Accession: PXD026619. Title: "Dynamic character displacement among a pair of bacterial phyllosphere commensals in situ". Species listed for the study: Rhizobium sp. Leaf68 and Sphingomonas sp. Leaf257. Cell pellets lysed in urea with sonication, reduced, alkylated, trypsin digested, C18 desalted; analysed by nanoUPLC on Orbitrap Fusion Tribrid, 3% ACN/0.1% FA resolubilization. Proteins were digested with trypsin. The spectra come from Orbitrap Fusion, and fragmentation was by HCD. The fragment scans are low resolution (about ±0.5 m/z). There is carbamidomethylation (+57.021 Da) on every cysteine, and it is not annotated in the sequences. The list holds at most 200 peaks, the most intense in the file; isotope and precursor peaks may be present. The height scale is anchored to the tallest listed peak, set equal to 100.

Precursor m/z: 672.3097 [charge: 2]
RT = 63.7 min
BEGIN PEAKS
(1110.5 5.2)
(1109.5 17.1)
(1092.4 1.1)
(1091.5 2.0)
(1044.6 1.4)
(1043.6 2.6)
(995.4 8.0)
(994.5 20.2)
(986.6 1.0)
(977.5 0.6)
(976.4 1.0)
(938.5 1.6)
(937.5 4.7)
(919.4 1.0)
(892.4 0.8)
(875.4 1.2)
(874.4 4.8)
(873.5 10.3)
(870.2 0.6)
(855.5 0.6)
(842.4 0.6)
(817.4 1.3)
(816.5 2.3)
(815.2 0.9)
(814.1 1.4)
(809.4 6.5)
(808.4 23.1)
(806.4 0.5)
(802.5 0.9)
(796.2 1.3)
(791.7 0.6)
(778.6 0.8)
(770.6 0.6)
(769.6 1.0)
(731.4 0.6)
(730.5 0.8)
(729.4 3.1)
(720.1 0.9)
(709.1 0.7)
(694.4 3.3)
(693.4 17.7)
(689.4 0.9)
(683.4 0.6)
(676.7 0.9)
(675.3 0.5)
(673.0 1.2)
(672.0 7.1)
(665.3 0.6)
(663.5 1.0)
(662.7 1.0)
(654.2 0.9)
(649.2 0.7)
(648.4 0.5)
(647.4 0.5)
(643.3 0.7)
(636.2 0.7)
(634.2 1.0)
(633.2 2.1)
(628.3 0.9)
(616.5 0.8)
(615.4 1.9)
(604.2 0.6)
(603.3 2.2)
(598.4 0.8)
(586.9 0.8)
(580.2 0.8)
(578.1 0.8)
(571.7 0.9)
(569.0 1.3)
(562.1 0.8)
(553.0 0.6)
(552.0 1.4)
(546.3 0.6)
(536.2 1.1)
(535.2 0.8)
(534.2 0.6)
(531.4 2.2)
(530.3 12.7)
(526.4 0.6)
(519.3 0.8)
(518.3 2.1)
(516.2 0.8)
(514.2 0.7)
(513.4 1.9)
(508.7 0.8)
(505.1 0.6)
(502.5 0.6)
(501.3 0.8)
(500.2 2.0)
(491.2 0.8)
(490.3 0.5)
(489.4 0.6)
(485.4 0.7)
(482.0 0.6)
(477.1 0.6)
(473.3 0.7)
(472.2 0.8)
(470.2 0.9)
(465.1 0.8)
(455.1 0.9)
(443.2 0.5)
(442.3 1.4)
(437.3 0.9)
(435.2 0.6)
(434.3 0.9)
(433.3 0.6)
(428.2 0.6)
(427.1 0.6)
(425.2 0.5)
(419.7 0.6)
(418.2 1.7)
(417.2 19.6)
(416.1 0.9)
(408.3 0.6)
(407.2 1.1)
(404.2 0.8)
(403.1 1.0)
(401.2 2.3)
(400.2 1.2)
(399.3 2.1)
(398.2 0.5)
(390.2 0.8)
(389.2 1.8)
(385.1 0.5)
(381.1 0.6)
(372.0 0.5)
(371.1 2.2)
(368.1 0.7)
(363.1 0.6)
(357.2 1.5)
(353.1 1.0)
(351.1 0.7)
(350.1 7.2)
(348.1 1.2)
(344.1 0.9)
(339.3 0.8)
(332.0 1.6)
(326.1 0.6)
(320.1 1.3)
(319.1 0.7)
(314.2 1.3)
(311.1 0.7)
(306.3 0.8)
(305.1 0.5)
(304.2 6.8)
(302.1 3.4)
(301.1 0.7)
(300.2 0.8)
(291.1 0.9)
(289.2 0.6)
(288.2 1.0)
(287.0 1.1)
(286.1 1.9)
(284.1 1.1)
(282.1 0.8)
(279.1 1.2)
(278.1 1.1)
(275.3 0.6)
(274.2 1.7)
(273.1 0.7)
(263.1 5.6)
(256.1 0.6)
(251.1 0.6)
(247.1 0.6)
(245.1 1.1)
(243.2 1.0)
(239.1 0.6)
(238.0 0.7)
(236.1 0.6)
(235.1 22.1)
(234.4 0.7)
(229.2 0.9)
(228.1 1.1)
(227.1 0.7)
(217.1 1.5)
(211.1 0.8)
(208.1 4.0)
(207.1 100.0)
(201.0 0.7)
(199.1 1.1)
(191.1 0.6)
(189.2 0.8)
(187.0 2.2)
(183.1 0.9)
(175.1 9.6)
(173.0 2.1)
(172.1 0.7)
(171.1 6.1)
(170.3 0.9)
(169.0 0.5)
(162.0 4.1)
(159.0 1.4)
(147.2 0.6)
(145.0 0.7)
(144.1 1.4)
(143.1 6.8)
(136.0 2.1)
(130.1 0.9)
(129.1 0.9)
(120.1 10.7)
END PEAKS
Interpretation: SFDGEDYILER
Conf.: 99%
Modifications: none
Molecular formula: C59H86N14O22
Calculated monoisotopic mass: 1342.6041 Da
Backbone bonds with an ion: 9 of 10
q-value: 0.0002
Observed mass: 1342.605 Da
Fragment ions: 120.1 (imm(F)), 136.0 (imm(Y)), 175.1 (y(1)), 207.1 (a(2)), 235.1 (b(2)), 304.2 (y(2)), 350.1 (b(3)), 351.1 (b(3) isotope), 399.3 (y(3)-18), 417.2 (y(3)), 418.2 (y(3) isotope), 518.3 (b(5)-18), 519.3 (b(5)-18 isotope), 530.3 (y(4)), 531.4 (y(4) isotope), 633.2 (b(6)-18), 634.2 (b(6)-18 isotope), 693.4 (y(5)), 694.4 (y(5) isotope), 808.4 (y(6)), 809.4 (y(6) isotope), 937.5 (y(7)), 938.5 (y(7) isotope), 994.5 (y(8)), 995.4 (y(8) isotope), 1109.5 (y(9)), 1110.5 (y(9) isotope)